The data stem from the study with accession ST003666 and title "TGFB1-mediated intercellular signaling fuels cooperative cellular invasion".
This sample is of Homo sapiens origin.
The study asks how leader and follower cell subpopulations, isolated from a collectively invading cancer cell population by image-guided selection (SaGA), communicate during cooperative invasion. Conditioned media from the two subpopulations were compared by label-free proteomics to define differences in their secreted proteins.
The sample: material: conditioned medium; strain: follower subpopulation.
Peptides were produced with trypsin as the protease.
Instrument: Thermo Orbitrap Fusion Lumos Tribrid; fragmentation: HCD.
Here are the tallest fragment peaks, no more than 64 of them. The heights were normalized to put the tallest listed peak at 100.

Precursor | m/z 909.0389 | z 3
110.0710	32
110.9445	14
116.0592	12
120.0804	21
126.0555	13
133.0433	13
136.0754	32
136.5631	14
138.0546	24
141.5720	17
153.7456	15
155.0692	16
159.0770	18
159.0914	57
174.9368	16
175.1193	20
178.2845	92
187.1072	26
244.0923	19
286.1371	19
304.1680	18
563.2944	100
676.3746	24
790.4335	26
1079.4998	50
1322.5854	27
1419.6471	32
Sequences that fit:
- DVNEC[+57.0215]AEGSPC[+57.0215]SPGWC[+57.0215]ENLPGSFR: highly likely
Mods: carbamidomethylation on C5, carbamidomethylation on C11 and carbamidomethylation on C16
Formula: C112H165N33O41S3
Theoretical neutral mass: 2724.1003 Da
Error: -2.0 ppm
Intensity explained: 54%
Source protein: Latent-transforming growth factor beta-binding protein 3 (LTBP3, Q9NS15)
Species: Homo sapiens
Measured neutral mass: 2724.095 Da
Peak labels:
ion	m/z
Imm-F	120.0804
Imm-C(cam)	133.0433
Imm-W	159.0914
y1	175.1193
a2	187.1072
int(NE)	244.0923
y5	563.2944
y6	676.3746
y7	790.4335
y9	1079.4998
y11	1322.5854
y12	1419.6471